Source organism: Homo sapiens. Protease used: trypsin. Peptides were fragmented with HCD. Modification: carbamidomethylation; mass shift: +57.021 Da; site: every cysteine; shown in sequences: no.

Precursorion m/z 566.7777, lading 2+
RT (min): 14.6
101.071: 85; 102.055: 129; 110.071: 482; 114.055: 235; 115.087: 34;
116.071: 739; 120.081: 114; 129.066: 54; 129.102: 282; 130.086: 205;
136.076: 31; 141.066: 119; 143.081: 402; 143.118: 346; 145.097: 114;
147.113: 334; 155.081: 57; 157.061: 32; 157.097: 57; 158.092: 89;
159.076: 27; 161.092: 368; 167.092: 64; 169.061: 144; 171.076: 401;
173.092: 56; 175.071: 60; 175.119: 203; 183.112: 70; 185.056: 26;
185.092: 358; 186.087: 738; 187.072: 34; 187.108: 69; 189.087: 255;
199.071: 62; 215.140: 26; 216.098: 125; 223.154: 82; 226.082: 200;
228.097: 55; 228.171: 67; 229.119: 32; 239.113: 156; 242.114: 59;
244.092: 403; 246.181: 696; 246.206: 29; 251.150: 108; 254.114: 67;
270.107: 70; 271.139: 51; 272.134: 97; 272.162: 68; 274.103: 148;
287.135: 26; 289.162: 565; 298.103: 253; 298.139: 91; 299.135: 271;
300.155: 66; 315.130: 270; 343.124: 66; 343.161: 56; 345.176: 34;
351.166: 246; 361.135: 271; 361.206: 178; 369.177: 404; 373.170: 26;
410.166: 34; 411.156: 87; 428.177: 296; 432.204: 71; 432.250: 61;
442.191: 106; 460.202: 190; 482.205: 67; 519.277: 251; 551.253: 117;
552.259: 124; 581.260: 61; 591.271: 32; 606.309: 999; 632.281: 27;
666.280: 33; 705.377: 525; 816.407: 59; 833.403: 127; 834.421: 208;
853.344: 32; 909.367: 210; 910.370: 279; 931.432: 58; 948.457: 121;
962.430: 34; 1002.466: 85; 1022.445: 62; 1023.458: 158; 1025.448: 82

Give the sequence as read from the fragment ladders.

The precursor's neutral mass is 1131.541 Da, given m/z 566.7777 and charge 2+.

For the y series, read from the C-terminus and start from water plus a proton (19.018):
y1 147.113: +128.095 = K
y2 246.181: +99.068 = V
y3 361.206: +115.025 = D
y5 519.277: +158.071 = perhaps A + S, or G + T (order unknown)
y6 606.309: +87.032 = S
y7 705.377: +99.068 = V
y8 834.421: +129.044 = E
y9 948.457: +114.036 = N
Difference between MH+ and the last y ion: 184.09 = perhaps P + S (order unknown)

b ions, from the N-terminus, starting at a proton (1.007):
b1 114.055: +113.048 = A with the terminal +42.01
b2 185.092: +71.037 = A
b3 299.135: +114.043 = N
b4 428.177: +129.042 = E

Sequence with mass gaps: [Acetyl]-AANEVS<gap 158.071>DVK.

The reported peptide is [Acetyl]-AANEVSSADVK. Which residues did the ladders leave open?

SA accounts for the 158.071 gap (calc. 158.069).
Whole peptide: calculated 1131.541 Da, measured 1131.541.

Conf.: almost certain, 99%
Assigned peaks:
imm. E	102.06
b1	114.06
y1-H2O	129.10
y1-NH3	130.09
y1	147.11
a2	157.10
b2	185.09
y2-H2O	228.17
y2	246.18
a3	271.14
internal-SAD	274.10
b3	299.14
internal-ANE	315.13
internal-NEV	343.16
internal-VSSA	345.18
internal-SSAD	361.14
y3	361.21
internal-SADV	373.17
b4-H2O	410.17
b4	428.18
y5	519.28
y6	606.31
y7	705.38
y8-H2O	816.41
y8	834.42
y9-NH3	931.43
y9	948.46
y10-NH3	1002.47